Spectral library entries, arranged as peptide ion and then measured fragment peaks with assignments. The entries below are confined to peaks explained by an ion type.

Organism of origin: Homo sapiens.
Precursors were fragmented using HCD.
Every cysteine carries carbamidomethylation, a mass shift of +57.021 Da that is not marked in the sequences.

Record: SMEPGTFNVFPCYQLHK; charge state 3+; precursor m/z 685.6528
101.0712:45 Imm-Q
102.0551:122 Imm-E
104.0531:27 Imm-M
110.0714:330 Imm-H
120.0809:708 Imm-F
129.1023:219 y1-H2O
130.0859:68 y1-NH3
136.0753:48 Imm-Y
147.1127:130 y1
155.0808:83 int(PG)
186.1226:27 int(NV-CO)
191.0846:999 a2
214.1181:45 int(NV)
219.0796:524 b2
230.0951:21 int(PC-CO)
233.0950:20 int(ME-CO)
238.1173:62 int(PGT-H2O)
251.1498:46 int(LH)
256.1291:123 int(PGT)
258.0903:59 int(PC)
261.0887:59 int(ME)
262.1180:85 int(FN)
266.1609:81 y2-H2O
284.1713:159 y2
348.1217:86 b3
361.1874:63 int(FNV)
363.1638:20 int(TFN)
397.2521:65 y3
403.1949:47 int(PGTF)
421.1518:26 int(PCY)
473.2330:108 y7++
517.2396:142 int(PGTFN)
525.3163:27 y4
546.7669:46 y8++
549.2119:105 int(PCYQ)
616.3088:182 int(PGTFNV)
662.2951:85 int(PCYQL)
688.3734:65 y5
799.3513:101 int(PCYQLH)
845.9136:19 y14-NH3++
848.4099:79 y6
854.4191:63 y14++
928.4397:48 y7-NH3
945.4595:685 y7
1092.5239:276 y8
1191.5930:58 y9
1305.6251:61 y10
ID confidence: near certain, 99%

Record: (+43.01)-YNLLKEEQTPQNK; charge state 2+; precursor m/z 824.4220
129.1026:429 y1-H2O
130.0867:111 y1-NH3
136.0759:277 Imm-Y
147.1130:119 y1
179.0814:222 a1
198.1235:64 int(PQ-CO)
200.1392:94 int(NL-CO)
207.0765:397 b1
226.1187:328 int(PQ)
228.1336:74 int(NL)
242.1857:58 int(LK)
243.1089:40 int(QN)
243.1456:58 y2-H2O
244.1292:75 y2-NH3
261.1557:419 y2
304.0930:67 b2-NH3
321.1194:999 b2
340.1608:123 int(PQN)
341.2191:48 int(NLL)
371.2007:26 y3-H2O
372.1870:76 y3-NH3
389.2173:42 y3
406.2089:143 a3
417.1779:44 b3-NH3
434.2036:469 b3
468.2556:76 y4-H2O
469.2413:154 y4-NH3
486.2671:735 y4
488.1983:34 int(EEQT)
515.2492:20 int(KEEQ)
530.2628:39 b4-NH3
547.2906:66 b4
551.2816:68 y9++
569.3038:18 y5-H2O
570.2911:38 y5-NH3
587.3141:126 y5
607.8221:18 y10++
698.3513:40 y6-NH3
715.3797:17 y6
844.4161:107 y7
933.4666:33 b7
955.4503:53 y8-H2O
956.4554:59 y8-H2O 13C
973.4577:214 y8
1061.5333:20 b8
1083.5453:42 y9-H2O
1084.5316:71 y9-NH3
1101.5576:269 y9
1197.6190:32 y10-NH3
1214.6427:131 y10
1327.7156:18 y11
ID confidence: near certain, 99%

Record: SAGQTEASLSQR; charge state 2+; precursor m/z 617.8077
129.0665:34 int(AG)
131.0821:230 a2
141.0665:14 b2-H2O
158.0930:20 y1-NH3
159.0770:310 b2
175.1199:72 y1
186.0881:168 int(GQ)
198.0883:17 b3-H2O
212.1040:23 int(QT-H2O)
213.0876:27 int(TE-H2O)
216.0988:87 b3
230.1141:22 int(QT)
231.0978:35 int(TE)
257.1255:32 int(AGQ)
269.1256:35 int(GQT-H2O)
286.1524:14 y2-NH3
287.1358:52 int(GQT)
302.1367:23 int(TEA)
303.1786:48 y2
316.1624:23 a4
326.1475:23 b4-H2O
344.1575:97 b4
373.1840:21 y3-NH3
390.2110:232 y3
427.1958:39 b5-H2O
428.1782:33 b5-NH3
437.2255:38 y8-H2O++
445.2053:50 b5
501.2562:97 y9-H2O++
503.2956:145 y4
529.7670:93 y10-H2O++
530.2633:95 y10-NH3++
556.2379:41 b6-H2O
565.2844:17 y11-H2O++
565.7838:19 y11-H2O++ 13C
573.3059:15 y5-NH3
574.2465:17 b6
590.3279:454 y5
608.8020:86 parent-H2O++
627.2807:24 b7-H2O
643.3547:14 y6-H2O
644.3441:13 y6-NH3
661.3653:660 y6
772.3963:44 y7-H2O
790.4082:574 y7
873.4437:61 y8-H2O
891.4562:999 y8
1001.5044:18 y9-H2O
1002.4906:30 y9-NH3
1019.5139:55 y9
1058.5222:25 y10-H2O
1059.5117:51 y10-NH3
1076.5386:212 y10
ID confidence: near certain, 99%